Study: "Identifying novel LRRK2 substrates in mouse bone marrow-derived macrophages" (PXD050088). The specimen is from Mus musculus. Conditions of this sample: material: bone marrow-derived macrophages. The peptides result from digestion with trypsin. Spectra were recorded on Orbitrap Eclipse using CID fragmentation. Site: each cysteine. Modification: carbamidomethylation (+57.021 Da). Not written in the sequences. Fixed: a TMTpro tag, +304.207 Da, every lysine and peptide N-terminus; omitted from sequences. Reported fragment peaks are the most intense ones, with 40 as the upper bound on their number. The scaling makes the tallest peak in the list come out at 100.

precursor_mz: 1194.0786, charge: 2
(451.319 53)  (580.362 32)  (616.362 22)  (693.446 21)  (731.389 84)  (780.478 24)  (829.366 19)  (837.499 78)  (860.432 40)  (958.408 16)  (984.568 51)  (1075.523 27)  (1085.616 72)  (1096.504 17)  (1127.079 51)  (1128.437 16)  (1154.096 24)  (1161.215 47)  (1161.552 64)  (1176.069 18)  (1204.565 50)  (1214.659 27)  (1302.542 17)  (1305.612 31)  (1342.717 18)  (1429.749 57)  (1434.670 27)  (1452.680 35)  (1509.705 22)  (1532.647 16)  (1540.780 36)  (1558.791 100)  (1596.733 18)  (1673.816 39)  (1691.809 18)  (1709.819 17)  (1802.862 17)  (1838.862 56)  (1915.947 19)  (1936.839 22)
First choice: S[Phospho]LEDESQETFGSLEK
Match confidence: secure
Mods: phosphorylation on S1
Cleavages seen: 14 of 14
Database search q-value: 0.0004
Precursor neutral mass: 2386.143 Da
Residues the ladder does not order: none
Interpreted peaks:
- y1, 451.319
- y2, 580.362
- y3, 693.446
- y4, 780.478
- y5, 837.499
- y6, 984.568
- y7, 1085.616
- y8, 1214.659
- y9, 1342.717
- y10, 1429.749
- y11, 1558.791
- y12, 1673.816
- y13, 1802.862
- y14, 1915.947
- b4, 829.366
- b5, 958.408
- b8, 1302.542
- b14, 1936.839
- y11-H2O, 1540.780
- b3-H3PO4, 616.362
- b4-H3PO4, 731.389
- b5-H3PO4, 860.432
- b7-H3PO4, 1075.523
- b8-H3PO4, 1204.565
- b9-H3PO4, 1305.612
- b10-H3PO4, 1452.680
- b10-H2O, 1532.647
- b11-H3PO4, 1509.705
- b12-H3PO4, 1596.733
- b13-H3PO4, 1709.819
- b14-H3PO4, 1838.862